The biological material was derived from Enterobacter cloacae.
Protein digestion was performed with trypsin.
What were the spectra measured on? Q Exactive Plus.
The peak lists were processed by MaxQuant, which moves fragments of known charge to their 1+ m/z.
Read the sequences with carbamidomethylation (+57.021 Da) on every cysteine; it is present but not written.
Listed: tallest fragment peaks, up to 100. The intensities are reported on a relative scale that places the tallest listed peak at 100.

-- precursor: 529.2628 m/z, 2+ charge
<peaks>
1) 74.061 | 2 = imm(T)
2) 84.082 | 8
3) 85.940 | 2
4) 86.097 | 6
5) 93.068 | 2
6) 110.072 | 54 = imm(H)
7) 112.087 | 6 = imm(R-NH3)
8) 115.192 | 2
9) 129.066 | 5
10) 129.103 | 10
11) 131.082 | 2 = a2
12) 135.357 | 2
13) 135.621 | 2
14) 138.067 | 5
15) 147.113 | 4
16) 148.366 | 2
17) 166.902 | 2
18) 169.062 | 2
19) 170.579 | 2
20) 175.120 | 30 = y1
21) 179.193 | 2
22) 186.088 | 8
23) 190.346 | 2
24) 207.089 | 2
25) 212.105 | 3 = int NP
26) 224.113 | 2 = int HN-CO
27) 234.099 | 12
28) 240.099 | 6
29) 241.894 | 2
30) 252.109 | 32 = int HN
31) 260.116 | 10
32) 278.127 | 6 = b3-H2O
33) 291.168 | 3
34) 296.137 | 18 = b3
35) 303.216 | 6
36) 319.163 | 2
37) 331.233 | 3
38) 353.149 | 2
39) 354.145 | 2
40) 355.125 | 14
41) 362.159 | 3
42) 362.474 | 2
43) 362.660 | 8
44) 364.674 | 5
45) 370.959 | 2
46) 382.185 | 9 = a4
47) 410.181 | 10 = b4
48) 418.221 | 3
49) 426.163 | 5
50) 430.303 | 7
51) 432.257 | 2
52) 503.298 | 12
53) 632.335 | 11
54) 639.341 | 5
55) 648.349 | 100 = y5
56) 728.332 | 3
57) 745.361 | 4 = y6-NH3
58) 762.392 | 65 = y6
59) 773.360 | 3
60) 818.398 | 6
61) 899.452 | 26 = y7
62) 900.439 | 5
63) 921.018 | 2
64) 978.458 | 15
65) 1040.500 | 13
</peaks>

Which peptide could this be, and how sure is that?
GTHNPNYVR, probability 98%

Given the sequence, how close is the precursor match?
The m/z should be 529.2623 in theory, so the error is +0.9 ppm.